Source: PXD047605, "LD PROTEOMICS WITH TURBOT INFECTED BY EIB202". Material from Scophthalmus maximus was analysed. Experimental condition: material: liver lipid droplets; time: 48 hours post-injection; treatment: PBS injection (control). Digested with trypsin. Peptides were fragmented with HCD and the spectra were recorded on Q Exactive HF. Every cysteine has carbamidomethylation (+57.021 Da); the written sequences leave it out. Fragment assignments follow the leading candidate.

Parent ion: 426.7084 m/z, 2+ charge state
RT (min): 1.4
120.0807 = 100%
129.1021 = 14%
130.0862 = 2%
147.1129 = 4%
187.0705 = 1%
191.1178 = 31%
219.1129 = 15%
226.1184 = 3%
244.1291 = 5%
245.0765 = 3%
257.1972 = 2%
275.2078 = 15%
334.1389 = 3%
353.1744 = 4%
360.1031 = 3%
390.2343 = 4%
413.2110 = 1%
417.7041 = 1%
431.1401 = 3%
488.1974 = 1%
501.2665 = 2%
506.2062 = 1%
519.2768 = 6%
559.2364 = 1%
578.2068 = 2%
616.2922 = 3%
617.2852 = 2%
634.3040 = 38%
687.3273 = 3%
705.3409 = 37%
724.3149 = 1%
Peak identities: 147.11 [y1 +K]; 275.21 [y2 +K]; 390.23 [y3 +D]; 519.28 [y4 +E]; 634.30 [y5 +D]; 705.34 [y6 +A]; 353.17 [y6 2+]; 219.11 [b2 +FA]; 334.14 [b3 +D]; 578.21 [b5 +ED]; 129.10 [y1-H2O]; 130.09 [y1-NH3]; 257.20 [y2-H2O]; 501.27 [y4-H2O]; 616.29 [y5-H2O]; 687.33 [y6-H2O]; 191.12 [a2]; 417.70 [prec-H2O 2+]; 187.07 [AD internal]; 244.13 [DK internal]; 245.08 [DE internal]; 360.10 [DED internal]; 431.14 [ADED internal]; 488.20 [DEDK internal]; 120.08 [imm(F)]
Proposed sequence: FADEDKK
How sure: 0.99
Lower-ranked matches: none
Chemical formula: C37H57N9O14; Precursor mass error: -0.3 ppm; Explained intensity: 97%; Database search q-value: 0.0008